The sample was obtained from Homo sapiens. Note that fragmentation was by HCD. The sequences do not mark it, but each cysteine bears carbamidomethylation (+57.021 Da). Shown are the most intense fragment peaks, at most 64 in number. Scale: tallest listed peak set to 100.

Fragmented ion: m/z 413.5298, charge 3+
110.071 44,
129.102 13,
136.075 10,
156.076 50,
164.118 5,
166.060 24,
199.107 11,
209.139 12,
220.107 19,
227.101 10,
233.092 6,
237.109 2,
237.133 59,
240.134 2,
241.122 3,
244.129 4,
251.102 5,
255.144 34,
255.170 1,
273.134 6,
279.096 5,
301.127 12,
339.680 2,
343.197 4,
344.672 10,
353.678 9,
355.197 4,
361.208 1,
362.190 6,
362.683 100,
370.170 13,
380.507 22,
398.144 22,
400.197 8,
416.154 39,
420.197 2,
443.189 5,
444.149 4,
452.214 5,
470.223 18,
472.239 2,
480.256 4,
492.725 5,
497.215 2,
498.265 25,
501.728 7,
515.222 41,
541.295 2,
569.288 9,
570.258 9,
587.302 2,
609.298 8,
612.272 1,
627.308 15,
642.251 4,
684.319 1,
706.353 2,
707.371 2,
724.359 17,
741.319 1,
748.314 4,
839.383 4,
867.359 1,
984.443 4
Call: VHYDPEKDVH
Certainty: high
Other possibilities: none found
Error: -4.2 ppm
Matched intensity: 82%
Bond coverage: 9 of 9
Protein: Protein N-lysine methyltransferase METTL21A (METTL21A, Q8WXB1)
Residues: 196-205
Fragment ions:
110.071 44 Imm-H,
129.102 13 ?,
136.075 10 Imm-Y,
156.076 50 y1,
164.118 5 ?,
166.060 24 ?,
199.107 11 internal PE-CO,
209.139 12 a2,
220.107 19 ?,
227.101 10 internal PE,
233.092 6 ?,
237.109 2 ?,
237.133 59 b2,
240.134 2 ?,
241.122 3 y4-NH3^2+,
244.129 4 internal KD,
251.102 5 internal YD-CO,
255.144 34 y2,
255.170 1 ?,
273.134 6 internal HY-CO,
279.096 5 internal YD,
301.127 12 internal HY,
339.680 2 ?,
343.197 4 internal KDV,
344.672 10 ?,
353.678 9 y6-H2O^2+,
355.197 4 internal PEK,
361.208 1 ?,
362.190 6 ?,
362.683 100 y6^2+,
370.170 13 y3,
380.507 22 y9^3+,
398.144 22 ?,
400.197 8 b3,
416.154 39 internal HYD,
420.197 2 y7^2+,
443.189 5 ?,
444.149 4 ?,
452.214 5 ?,
470.223 18 internal DPEK,
472.239 2 internal EKDV,
480.256 4 y4-H2O,
492.725 5 b8^2+,
497.215 2 b4-H2O,
498.265 25 y4,
501.728 7 y8^2+,
515.222 41 b4,
541.295 2 ?,
569.288 9 internal PEKDV,
570.258 9 y9^2+,
587.302 2 ?,
609.298 8 y5-H2O,
612.272 1 b5,
627.308 15 y5,
642.251 4 ?,
684.319 1 ?,
706.353 2 y6-H2O,
707.371 2 ?,
724.359 17 y6,
741.319 1 b6,
748.314 4 ?,
839.383 4 y7,
867.359 1 ?,
984.443 4 b8